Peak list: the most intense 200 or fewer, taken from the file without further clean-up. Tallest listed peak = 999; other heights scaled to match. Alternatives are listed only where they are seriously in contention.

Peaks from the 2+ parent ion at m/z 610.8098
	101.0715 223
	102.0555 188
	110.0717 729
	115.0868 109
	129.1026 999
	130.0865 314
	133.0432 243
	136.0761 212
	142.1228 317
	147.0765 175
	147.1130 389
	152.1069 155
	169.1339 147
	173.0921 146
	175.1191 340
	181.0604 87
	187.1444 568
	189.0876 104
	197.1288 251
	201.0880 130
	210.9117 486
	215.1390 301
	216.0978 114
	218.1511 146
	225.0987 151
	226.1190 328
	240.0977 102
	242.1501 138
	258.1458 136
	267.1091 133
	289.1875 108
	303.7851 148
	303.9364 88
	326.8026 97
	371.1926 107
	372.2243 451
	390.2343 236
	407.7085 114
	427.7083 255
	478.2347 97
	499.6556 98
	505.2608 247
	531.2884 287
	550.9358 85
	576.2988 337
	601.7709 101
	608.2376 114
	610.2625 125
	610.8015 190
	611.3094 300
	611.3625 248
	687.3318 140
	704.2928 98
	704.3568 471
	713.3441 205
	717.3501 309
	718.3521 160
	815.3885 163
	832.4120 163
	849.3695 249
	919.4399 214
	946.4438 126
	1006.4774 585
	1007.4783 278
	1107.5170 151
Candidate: LTSSQQADTAAK, probability 0.99
Mods: none
Molecular formula: C49H85N15O21
Calculated monoisotopic mass: 1219.6044 Da
Cleavages seen: 11 of 11
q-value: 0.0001
Source protein: Alpha-actinin-1-like (LOC116297027, A0A6P8HXB0)
Location: 244-255
Precursor neutral mass: 1219.605 Da
Termini: one end was not made by the enzyme
Peak assignments: 129.1026 is y1-H2O+; 1006.4774 is y10+; 187.1444 is a2+; 704.3568 is y7+; 372.2243 is y4-H2O+; 147.1130 is y1+; 576.2988 is y6+; 130.0865 is y1-NH3+; 215.1390 is b2+; 1007.4783 is y10+ 13C; 197.1288 is b2-H2O+; 505.2608 is y5+; 390.2343 is y4+; 101.0715 is immonium Q; 919.4399 is y9+; 815.3885 is y8-NH3+; 832.4120 is y8+; 1107.5170 is y11+; 218.1511 is y2+; 687.3318 is y7-NH3+; 407.7085 is y8-H2O++; 289.1875 is y3+; 371.1926 is b4-H2O+

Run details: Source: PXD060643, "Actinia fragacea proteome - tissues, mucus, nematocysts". The sample analysed here came from Actinia fragacea. Experimental condition: extract: SDT buffer protein extract, trypsin digest. The digest was prepared with trypsin. Mass spectrometer Q Exactive HF, fragmentation HCD.